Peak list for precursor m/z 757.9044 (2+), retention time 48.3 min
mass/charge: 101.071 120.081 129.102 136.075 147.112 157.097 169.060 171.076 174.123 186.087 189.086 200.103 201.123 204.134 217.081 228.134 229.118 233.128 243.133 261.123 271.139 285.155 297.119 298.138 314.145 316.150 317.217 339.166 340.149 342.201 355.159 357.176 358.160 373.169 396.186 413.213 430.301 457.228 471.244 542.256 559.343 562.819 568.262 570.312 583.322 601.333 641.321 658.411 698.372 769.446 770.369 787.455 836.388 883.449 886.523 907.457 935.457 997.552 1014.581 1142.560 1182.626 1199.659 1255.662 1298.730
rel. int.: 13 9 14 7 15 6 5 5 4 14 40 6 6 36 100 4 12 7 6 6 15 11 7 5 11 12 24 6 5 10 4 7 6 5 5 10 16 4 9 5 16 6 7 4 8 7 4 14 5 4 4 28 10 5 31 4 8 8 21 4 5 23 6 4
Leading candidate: SEVGQQVEVELLGK [0.99]
Theoretical neutral mass: 1513.7988 Da
Precursor mass error: -3.0 ppm
Matched intensity: 78%
Protein match: Dimethylglycine dehydrogenase, mitochondrial (DMGDH, Q9UI17)
Protein positions: 823-836
Species: Homo sapiens
Precursor neutral mass: 1513.794 Da
Stretches of unproven order: S1-E2
Fragment assignments: b2 217.081, a2 189.086, y2 204.134, y8 886.523, y7 787.455, y3 317.217, y11 1199.659, y9 1014.581, y4 430.301, y5 559.343, y1 147.112, y6 658.411, internal GQ 186.087, y1-H2O 129.102, immonium Q 101.071, b3 316.150, internal EV 229.118, internal GQQ 314.145, internal VGQ 285.155, internal VEL 342.201, internal VGQQ 413.213, internal EVEL 471.244, y9-NH3 997.552, internal QVE 357.176, internal EVE 358.160, internal EV-CO 201.123, internal EL 243.133, y10-H2O 2+ 562.819, internal QVE-H2O 339.166, internal VG 157.097, y11-NH3 1182.626, internal EVE-H2O 340.149, b4 373.169, b3-H2O 298.138, y12 1298.730, internal QV 228.134, y7-H2O 769.446, internal VEVE 457.228, b4-H2O 355.159

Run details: Taxonomy: Homo sapiens. Sample conditions: clinical group: histologically normal; time: adult; material: liver; extract: basic reversed-phase peptide fractionation; method: basic reversed-phase fractionation, LTQ Orbitrap Velos; fraction: 18. Fragmented using HCD.